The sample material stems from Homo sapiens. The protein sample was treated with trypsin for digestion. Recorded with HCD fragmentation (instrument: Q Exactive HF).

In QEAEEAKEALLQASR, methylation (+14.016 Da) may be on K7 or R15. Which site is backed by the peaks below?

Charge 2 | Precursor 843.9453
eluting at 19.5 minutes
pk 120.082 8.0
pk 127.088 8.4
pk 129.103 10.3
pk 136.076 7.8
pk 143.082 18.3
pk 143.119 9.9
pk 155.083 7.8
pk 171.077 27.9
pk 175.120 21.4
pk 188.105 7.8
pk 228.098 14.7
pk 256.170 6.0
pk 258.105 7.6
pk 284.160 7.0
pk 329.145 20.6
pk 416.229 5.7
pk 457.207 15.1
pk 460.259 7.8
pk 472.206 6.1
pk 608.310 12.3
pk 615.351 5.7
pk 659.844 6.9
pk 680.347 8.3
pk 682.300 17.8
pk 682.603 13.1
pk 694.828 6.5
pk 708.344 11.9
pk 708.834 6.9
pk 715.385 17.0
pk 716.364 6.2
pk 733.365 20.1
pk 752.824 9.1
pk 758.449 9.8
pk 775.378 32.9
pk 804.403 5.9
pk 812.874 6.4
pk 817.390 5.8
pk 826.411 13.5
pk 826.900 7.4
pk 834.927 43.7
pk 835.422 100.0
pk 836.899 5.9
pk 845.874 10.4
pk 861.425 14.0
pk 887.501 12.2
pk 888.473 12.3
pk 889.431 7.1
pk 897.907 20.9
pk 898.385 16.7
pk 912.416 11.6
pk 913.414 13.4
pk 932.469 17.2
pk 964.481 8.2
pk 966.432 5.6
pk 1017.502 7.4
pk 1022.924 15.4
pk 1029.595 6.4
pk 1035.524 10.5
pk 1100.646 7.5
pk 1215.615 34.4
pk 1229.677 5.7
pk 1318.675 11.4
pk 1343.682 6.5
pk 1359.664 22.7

Take y1+ at 175.120, y7+ at 758.449 and y8+ at 887.501: this evidence fits K7 and not R15. Modified at K7: QEAEEAK(+14.02)EALLQASR.

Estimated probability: 0.85
Annotated peaks:
mz,ion
175.120,y1+
758.449,y7+
887.501,y8+
1029.595,y9+
1100.646,y10+
1229.677,y11+
615.351,y11++
715.385,y13++
258.105,b2+
329.145,b3+
834.927,p-H2O++
835.422,p-NH3++